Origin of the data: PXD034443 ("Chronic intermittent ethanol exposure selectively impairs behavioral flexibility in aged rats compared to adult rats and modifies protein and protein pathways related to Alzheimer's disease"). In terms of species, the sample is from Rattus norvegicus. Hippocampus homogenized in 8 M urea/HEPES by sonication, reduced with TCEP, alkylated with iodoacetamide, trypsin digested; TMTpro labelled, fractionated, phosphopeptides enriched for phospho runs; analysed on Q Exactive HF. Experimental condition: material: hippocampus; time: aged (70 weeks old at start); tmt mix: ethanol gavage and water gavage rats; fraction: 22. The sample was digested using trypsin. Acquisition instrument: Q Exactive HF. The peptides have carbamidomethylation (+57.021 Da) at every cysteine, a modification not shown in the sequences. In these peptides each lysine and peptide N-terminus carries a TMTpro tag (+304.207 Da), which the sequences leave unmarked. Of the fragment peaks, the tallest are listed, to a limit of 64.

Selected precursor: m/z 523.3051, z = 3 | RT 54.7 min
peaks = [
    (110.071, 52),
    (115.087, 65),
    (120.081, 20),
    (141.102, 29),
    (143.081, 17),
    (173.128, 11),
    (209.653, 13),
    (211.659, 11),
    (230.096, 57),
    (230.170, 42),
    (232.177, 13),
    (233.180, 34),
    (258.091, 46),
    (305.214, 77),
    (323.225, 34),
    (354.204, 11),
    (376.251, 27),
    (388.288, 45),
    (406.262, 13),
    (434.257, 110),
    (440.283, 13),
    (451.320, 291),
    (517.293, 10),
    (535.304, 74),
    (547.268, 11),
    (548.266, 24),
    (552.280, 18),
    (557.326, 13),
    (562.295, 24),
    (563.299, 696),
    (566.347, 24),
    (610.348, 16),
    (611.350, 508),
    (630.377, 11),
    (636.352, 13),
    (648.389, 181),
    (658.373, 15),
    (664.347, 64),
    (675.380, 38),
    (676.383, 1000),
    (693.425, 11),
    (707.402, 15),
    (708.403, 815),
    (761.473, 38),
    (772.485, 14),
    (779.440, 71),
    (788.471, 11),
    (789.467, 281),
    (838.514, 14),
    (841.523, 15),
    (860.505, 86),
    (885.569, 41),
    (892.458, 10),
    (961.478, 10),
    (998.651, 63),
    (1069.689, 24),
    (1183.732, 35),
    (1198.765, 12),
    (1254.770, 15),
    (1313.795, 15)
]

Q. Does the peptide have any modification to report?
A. No, nothing to report.

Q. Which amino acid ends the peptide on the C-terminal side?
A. Lysine, written K.

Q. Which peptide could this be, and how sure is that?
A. EEIIAPCK (prob. 99%)

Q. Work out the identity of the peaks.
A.
230.096  internal-PC-CO
258.091  internal-PC
305.214  intact tag
406.262  a1
434.257  b1
451.320  y1
535.304  a2
563.299  b2
611.350  y2
648.389  a3
658.373  b3-H2O
676.383  b3
708.403  y3
761.473  a4
779.440  y4
789.467  b4
860.505  b5

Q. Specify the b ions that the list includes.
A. b1, b2, b3, b4 and b5.

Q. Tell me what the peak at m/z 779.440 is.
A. Ion y4 is the peak at m/z 779.440: the last 4 residues (APCK), charge 1+.

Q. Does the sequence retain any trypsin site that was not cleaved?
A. No missed cleavages.